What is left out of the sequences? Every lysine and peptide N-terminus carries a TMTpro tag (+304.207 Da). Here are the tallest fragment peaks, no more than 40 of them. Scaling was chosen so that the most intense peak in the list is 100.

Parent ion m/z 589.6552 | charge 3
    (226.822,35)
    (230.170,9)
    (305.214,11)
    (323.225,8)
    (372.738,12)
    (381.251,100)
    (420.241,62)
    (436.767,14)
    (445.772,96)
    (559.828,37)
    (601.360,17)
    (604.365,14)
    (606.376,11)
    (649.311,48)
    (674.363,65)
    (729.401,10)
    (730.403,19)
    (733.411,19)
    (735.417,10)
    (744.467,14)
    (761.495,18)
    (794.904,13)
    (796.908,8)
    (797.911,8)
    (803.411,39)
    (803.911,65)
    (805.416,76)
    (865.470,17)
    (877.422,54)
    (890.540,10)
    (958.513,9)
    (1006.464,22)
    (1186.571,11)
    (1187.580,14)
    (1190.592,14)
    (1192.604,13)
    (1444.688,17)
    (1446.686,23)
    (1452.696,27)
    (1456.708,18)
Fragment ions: {"761.495": "y4", "381.251": "y4^2+", "890.540": "y5 +E", "445.772": "y5^2+", "559.828": "y7^2+ +ID", "674.363": "y10^2+ +GGD", "420.241": "b1 +N(deam)", "649.311": "b4 +GGD", "877.422": "b6 +ID", "1006.464": "b7 +E", "744.467": "y4-17", "372.738": "y4-17^2+", "436.767": "y5-18^2+", "305.214": "tag ion"}
Likeliest peptide: N(deam)GGDIDEPGKR
Probability correct: 0.75
Neutral mass: 1765.944 Da

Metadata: The protease here was trypsin. Analysis was carried out on Orbitrap Fusion Lumos.